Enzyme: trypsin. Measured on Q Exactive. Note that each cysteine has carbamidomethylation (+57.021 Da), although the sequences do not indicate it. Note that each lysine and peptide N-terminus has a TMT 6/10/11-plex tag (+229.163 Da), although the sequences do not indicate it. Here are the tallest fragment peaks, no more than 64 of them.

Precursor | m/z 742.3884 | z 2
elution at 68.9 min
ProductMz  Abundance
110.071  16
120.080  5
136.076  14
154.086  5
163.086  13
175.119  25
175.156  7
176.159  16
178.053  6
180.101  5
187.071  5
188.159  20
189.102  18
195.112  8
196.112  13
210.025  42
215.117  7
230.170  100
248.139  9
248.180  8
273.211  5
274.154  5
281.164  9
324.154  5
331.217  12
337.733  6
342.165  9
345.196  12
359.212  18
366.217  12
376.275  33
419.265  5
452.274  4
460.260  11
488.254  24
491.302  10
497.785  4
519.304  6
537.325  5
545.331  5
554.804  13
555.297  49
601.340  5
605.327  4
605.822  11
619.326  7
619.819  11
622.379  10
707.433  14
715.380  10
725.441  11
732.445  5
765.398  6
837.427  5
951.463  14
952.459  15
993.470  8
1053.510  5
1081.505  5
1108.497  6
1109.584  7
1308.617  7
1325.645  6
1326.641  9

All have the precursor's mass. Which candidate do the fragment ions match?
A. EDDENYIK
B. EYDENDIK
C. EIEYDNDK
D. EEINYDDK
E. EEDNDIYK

(D)
Matches among the b and y ions: 3 for A, 3 for B, 6 for C, 8 for D and 4 for E.

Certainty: 99%
Annotation: 230.170 is intact tag; 376.275 is y(1); 488.254 is b(2); 359.212 is b(1); 136.076 is Imm-Y; 331.217 is a(1); 460.260 is a(2); 715.380 is b(4); 491.302 is y(2); 993.470 is b(6); 1108.497 is b(7); 601.340 is b(3)